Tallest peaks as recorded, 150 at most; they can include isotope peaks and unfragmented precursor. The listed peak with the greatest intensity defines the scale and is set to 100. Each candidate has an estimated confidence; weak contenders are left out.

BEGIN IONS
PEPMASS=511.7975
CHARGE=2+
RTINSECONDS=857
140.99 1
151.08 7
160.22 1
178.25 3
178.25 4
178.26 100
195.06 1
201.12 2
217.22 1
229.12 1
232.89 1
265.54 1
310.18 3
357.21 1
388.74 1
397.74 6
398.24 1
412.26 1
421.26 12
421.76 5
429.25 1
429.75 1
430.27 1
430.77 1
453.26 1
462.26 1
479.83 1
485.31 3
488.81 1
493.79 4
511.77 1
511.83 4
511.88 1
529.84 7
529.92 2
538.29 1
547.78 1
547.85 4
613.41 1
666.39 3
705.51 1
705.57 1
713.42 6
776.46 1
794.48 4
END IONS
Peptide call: VEKKIDKY [confident, 99%]
Chemical formula: C47H79N11O14
Mass error: -0.3 ppm
Explained intensity: 26%
Bonds covered: 6 of 7
From protein: Large ribosomal subunit protein uL13 (RPL13A, P40429)
Organism: Homo sapiens
Neutral mass: 1021.580 Da
Stretches of unproven order: I5-D6
Annotated peaks: 201.12 -> a2; 229.12 -> b2; 310.18 -> y2; 357.21 -> b3; 388.74 -> y6-H2O^2+; 397.74 -> y6^2+; 398.24 -> y6^2+ isotope; 412.26 -> b7-H2O^2+; 421.26 -> b7^2+; 421.76 -> b7^2+ isotope; 453.26 -> y7-H2O^2+; 462.26 -> y7^2+; 485.31 -> b4; 538.29 -> y4; 666.39 -> y5; 713.42 -> b6; 776.46 -> y6-H2O; 794.48 -> y6

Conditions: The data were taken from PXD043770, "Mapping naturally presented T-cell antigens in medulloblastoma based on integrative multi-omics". Species sampled: Homo sapiens. Sample details: material: brain tumor tissue; clinical group: medulloblastoma; extract: HLA class I immunoprecipitation (W6/32). Measurement was carried out with no protease digestion. Instrument: Orbitrap Fusion Lumos; fragmentation: CID.